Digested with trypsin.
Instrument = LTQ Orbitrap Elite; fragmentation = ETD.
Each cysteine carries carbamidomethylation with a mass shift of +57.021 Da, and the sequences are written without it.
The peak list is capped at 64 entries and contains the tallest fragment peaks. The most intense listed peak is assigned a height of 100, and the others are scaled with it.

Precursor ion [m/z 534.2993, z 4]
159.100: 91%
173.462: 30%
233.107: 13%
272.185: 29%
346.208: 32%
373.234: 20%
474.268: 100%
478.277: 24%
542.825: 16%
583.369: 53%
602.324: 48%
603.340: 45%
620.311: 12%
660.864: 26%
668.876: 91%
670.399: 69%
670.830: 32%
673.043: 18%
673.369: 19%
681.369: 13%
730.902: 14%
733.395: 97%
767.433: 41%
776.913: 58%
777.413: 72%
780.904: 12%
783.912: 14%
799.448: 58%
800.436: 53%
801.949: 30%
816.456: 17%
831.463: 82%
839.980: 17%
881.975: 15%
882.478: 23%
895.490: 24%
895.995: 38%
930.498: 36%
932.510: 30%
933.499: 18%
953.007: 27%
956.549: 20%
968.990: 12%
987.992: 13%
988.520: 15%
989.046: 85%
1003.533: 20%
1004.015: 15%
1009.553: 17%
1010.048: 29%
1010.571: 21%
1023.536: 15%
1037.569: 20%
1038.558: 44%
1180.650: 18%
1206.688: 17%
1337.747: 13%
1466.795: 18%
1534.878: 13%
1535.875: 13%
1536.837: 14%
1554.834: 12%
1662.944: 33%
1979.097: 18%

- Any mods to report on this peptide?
  None to report.

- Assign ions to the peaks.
  159.100 (z1 +R) | 272.185 (z2 +L) | 373.234 (z3 +T) | 583.369 (z5 +LP) | 670.399 (z6 +S) | 799.448 (z7 +E) | 478.277 (z8 2+ +R) | 603.340 (z10 2+ +HI) | 767.433 (z13 2+ +LTN) | 831.463 (z14 2+ +Q) | 895.490 (z15 2+ +Q) | 673.043 (z17 3+ +LN) | 346.208 (c3 +TLN) | 474.268 (c4 +Q) | 602.324 (c5 +Q) | 816.456 (c7 +LT) | 930.498 (c8 +N) | 1180.650 (c10 +HI) | 668.876 (c11 2+ +R) | 733.395 (c12 2+ +E) | 776.913 (c13 2+ +S) | 881.975 (c15 2+ +LP) | 932.510 (c16 2+ +T) | 989.046 (c17 2+ +L) | 956.549 (z8+H) | 1206.688 (z10+H) | 1534.878 (z13+H) | 777.413 (c13 2+ isotope) | 882.478 (c15 2+ isotope) | 895.995 (z15 2+ isotope) | 1535.875 (z13+H isotope)

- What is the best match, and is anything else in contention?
    TLNQQLTNHIRESLPTLR - 0.99

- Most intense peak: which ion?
  That peak, m/z 474.268, is c4: the first 4 residues (TLNQ), charge 1+.

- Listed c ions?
  c3, c4, c5, c7, c8, c10, c11, c12, c13, c15, c16 and c17.

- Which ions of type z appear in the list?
  z1, z2, z3, z5, z6, z7, z8, z10, z13, z14, z15 and z17.